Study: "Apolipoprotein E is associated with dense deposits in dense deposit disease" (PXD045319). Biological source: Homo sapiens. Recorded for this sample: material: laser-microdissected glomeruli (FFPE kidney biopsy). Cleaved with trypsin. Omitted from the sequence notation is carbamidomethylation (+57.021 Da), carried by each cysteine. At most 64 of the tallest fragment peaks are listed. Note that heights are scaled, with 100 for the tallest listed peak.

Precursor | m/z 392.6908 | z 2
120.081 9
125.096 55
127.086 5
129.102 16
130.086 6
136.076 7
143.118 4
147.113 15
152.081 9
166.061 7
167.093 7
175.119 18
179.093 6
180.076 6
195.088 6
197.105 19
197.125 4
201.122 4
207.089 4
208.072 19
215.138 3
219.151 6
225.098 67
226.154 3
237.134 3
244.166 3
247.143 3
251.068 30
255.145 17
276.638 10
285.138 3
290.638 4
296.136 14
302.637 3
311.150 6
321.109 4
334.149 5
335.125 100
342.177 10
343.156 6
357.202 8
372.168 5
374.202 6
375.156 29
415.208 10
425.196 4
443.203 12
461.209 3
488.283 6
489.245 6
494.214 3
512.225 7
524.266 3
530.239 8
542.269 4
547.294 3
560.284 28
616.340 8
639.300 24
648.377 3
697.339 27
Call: SHAFSHV (99%)
Modifications: none
Chemical formula: C35H49N11O10
Theoretical neutral mass: 783.3664 Da
Error: +0.8 ppm
Intensity explained: 35%
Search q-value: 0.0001
From protein: PDZ and LIM domain protein 7 (PDLIM7, Q9NR12)
Precursor neutral mass: 783.367 Da
Residues the ladder does not order: none
Peak annotations: Imm-F at 120.081; a2+ at 197.105; b2-H2O+ at 207.089; b2+ at 225.098; y2-H2O+ at 237.134; y2+ at 255.145; b3+ at 296.136; b6++ at 334.149; y3+ at 342.177; internal FSH at 372.168; a4+ at 415.208; b4-H2O+ at 425.196; b4+ at 443.203; y4+ at 489.245; b5-H2O+ at 512.225; b5+ at 530.239; y5-H2O+ at 542.269; y5+ at 560.284; y6+ at 697.339